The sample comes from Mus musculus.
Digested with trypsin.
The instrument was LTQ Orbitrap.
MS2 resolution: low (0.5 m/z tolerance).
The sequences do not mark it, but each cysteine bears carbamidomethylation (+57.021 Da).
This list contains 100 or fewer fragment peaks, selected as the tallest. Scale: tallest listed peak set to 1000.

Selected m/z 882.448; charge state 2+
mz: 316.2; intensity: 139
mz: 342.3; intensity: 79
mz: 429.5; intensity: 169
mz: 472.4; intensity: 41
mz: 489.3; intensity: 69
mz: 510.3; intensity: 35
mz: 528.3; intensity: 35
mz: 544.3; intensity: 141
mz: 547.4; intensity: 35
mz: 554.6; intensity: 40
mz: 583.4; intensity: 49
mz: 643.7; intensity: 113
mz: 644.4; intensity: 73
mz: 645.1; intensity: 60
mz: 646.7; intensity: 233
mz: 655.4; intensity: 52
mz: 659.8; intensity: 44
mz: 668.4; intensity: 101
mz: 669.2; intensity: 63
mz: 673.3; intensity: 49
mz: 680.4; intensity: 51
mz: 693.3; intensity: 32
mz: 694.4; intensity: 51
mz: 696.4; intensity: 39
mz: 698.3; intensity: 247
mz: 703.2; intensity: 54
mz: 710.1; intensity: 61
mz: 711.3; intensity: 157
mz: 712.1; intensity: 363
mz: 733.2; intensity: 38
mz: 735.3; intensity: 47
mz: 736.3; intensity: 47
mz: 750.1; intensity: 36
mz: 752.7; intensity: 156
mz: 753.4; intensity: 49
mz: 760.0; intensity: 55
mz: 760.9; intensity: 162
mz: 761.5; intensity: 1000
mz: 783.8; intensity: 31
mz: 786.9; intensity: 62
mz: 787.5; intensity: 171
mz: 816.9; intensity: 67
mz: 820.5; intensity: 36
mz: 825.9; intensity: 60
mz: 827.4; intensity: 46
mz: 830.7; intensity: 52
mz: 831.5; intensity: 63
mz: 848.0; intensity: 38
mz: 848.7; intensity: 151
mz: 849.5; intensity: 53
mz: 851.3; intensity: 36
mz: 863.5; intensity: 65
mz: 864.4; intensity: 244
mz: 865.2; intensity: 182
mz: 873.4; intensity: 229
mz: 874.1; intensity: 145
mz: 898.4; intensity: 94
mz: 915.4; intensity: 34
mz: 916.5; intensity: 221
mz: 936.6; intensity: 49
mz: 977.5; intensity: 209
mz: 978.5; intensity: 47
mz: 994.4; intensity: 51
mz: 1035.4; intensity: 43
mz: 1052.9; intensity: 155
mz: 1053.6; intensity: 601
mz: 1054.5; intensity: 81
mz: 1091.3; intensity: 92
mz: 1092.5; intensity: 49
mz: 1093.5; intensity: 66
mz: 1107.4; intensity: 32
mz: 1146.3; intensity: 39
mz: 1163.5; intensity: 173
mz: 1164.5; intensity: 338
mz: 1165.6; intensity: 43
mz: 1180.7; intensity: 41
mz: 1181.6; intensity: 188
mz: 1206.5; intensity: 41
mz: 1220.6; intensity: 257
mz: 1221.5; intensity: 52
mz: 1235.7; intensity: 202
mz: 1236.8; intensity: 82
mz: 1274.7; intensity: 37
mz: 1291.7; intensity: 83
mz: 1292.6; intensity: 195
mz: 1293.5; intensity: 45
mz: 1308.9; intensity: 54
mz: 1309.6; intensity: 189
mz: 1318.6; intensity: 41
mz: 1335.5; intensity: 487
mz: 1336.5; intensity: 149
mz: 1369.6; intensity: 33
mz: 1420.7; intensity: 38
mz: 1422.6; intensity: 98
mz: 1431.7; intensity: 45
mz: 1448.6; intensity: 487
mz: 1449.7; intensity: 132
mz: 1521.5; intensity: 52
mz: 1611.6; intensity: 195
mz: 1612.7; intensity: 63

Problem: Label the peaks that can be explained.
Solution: 316.2 -> y2+ +YK[Label:13C(6)] | 429.5 -> y3+ +I | 544.3 -> y4+ +D | 673.3 -> y5+ +E | 787.5 -> y6+ +N | 916.5 -> y7+ +E | 1053.6 -> y8+ +H | 1181.6 -> y9+ +Q | 1309.6 -> y10+ +Q | 1422.6 -> y11+ +L | 712.1 -> y11++ | 761.5 -> y12++ +V | 825.9 -> y13++ +E | 342.3 -> b3+ +IEV | 583.4 -> b5+ +LQ | 711.3 -> b6+ +Q | 848.7 -> b7+ +H | 977.5 -> b8+ +E | 1091.3 -> b9+ +N | 1220.6 -> b10+ +E | 1335.5 -> b11+ +D | 668.4 -> b11++ | 1448.6 -> b12+ +I | 1611.6 -> b13+ +Y | 898.4 -> y7-H2O+ | 1035.4 -> y8-H2O+ | 1163.5 -> y9-H2O+ | 1164.5 -> y9-NH3+ | 1291.7 -> y10-H2O+ | 1292.6 -> y10-NH3+ | 693.3 -> b6-H2O+ | 694.4 -> b6-NH3+ | 831.5 -> b7-NH3+ | 1318.6 -> b11-NH3+ | 1431.7 -> b12-NH3+ | 1420.7 -> a12+ | 873.4 -> parent-H2O++ | 849.5 -> b7+ isotope | 978.5 -> b8+ isotope | 1054.5 -> y8+ isotope | 1092.5 -> b9+ isotope | 1165.6 -> y9-NH3+ isotope | 1221.5 -> b10+ isotope | 1293.5 -> y10-NH3+ isotope | 1336.5 -> b11+ isotope | 1449.7 -> b12+ isotope | 1612.7 -> b13+ isotope

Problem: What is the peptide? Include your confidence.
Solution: IEVLQQHENEDIYK[Label:13C(6)] 99%

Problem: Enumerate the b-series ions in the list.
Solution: b3, b5, b6, b7, b8, b9, b10, b11, b12 and b13.

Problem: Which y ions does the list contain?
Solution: y2, y3, y4, y5, y6, y7, y8, y9, y10, y11, y12 and y13.